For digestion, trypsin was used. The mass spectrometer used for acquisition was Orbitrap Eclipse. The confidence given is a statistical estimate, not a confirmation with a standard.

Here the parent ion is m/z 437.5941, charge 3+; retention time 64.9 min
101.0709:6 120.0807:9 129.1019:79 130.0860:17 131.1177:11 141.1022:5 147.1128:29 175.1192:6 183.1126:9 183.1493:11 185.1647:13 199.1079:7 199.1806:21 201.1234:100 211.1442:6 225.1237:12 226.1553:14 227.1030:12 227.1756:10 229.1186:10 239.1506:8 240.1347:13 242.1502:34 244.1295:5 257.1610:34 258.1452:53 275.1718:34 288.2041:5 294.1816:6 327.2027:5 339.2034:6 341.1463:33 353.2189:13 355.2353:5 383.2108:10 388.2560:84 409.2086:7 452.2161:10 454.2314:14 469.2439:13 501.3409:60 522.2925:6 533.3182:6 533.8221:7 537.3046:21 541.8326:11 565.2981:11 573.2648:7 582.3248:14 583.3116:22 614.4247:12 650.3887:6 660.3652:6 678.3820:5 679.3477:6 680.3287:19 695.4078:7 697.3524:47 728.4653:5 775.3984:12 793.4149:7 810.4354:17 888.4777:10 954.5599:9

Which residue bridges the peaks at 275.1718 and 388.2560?
A difference of 113.0842 is observed; it matches leucine or isoleucine (L/I), residue mass 113.0841.

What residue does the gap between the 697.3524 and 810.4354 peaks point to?
The spacing of 113.0830 matches leucine or isoleucine (L/I), whose residue mass is 113.0841.

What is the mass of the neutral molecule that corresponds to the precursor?
The value is 1309.760 Da, the product of (m/z − 1.00728) and 3.

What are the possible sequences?
DLKPENLLLQK
ID confidence: 99%

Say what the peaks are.
immonium Q (101.07); y1-H2O (129.10); y1-NH3 (130.09); y1 (147.11); PE-CO internal (199.11); LL-CO internal (199.18); a2 (201.12); KP internal (226.16); PE internal (227.10); LL internal (227.18); b2 (229.12); LQ internal (242.15); y2-H2O (257.16); y2-NH3 (258.15); y2 (275.17); b3-H2O (339.20); PEN internal (341.15); LLQ internal (355.24); y3 (388.26); PENL internal (454.23); KPEN internal (469.24); y4 (501.34); y9-NH3²⁺ (533.32); y9-NH3²⁺+i (533.82); y9²⁺ (541.83); b5-H2O (565.30); b5 (583.31); y5 (614.42); b6-H2O (679.35); b6-NH3 (680.33); b6 (697.35); y6 (728.47); b7-NH3 (793.41); b7 (810.44); y8 (954.56)

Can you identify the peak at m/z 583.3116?
m/z 583.3116 corresponds to b5, i.e. the first 5 residues (DLKPE), charge 1+.

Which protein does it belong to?
non-specific serine/threonine protein kinase (KIW84_043319, A0A9D4XEW3, Pisum sativum), residues 716 to 726.

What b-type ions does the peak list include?
b2, b5, b6 and b7.